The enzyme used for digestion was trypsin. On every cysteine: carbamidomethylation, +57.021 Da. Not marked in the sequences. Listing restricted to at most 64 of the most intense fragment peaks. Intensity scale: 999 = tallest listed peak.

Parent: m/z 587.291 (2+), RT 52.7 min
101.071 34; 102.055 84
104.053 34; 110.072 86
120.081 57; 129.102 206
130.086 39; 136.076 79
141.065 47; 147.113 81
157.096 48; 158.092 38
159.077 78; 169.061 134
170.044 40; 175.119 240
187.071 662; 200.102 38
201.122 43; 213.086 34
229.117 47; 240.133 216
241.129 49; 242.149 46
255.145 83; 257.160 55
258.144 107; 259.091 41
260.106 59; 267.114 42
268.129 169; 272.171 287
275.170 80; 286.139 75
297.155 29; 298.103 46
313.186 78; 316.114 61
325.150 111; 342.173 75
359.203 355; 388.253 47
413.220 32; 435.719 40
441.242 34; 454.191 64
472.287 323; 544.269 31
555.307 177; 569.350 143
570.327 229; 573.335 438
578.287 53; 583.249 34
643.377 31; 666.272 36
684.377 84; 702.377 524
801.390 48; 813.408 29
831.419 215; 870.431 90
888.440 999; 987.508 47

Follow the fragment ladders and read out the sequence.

The neutral mass of the precursor (m/z 587.291, 2+) is 1172.567 Da.

y-ion series, C-terminus onward, starting at 19.018 (water plus a proton):
y1 175.119: +156.101 = R
y2 272.171: +97.052 = P
y3 359.203: +87.032 = S
y4 472.287: +113.084 = L/I
y5 573.335: +101.048 = T
y6 702.377: +129.042 = E
y7 831.419: +129.042 = E
y8 888.440: +57.021 = G
y9 987.508: +99.068 = V
The gap from the last y ion to the whole peptide (MH+) is 186.07, which corresponds to a gap (could be W, or A + D, or E + G, in either order)

Start at 1.007 (a proton) and follow the b series from the N-terminus:
b? 187.071: +186.064 = a gap (could be W, or A + D, or E + G, in either order)
b? 286.139: +99.068 = V

Putting the steps together: [186.064 Da]VGEETLSPR. This is not a full sequence. Leu and Ile weigh the same, so both are written L.

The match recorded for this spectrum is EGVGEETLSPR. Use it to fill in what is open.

EG weighs 186.064, for the gap of 186.064.
Whole peptide: calculated 1172.567 Da, measured 1172.567.

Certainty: 99%
Ions assigned: 175.119 -> y1; 272.171 -> y2; 359.203 -> y3; 472.287 -> y4; 573.335 -> y5; 702.377 -> y6; 831.419 -> y7; 888.440 -> y8; 987.508 -> y9; 187.071 -> b2; 286.139 -> b3; 158.092 -> y1-NH3; 255.145 -> y2-NH3; 342.173 -> y3-NH3; 813.408 -> y7-H2O; 870.431 -> y8-H2O; 435.719 -> y8-H2O 2+; 169.061 -> b2-H2O; 268.129 -> b3-H2O; 325.150 -> b4-H2O; 454.191 -> b5-H2O; 102.055 -> a1; 159.077 -> a2; 258.144 -> a3; 578.287 -> precursor-H2O 2+; 129.102 -> internal-GV-CO; 157.096 -> internal-GV; 201.122 -> internal-LS; 259.091 -> internal-EE; 298.103 -> internal-GEE-H2O; 316.114 -> internal-GEE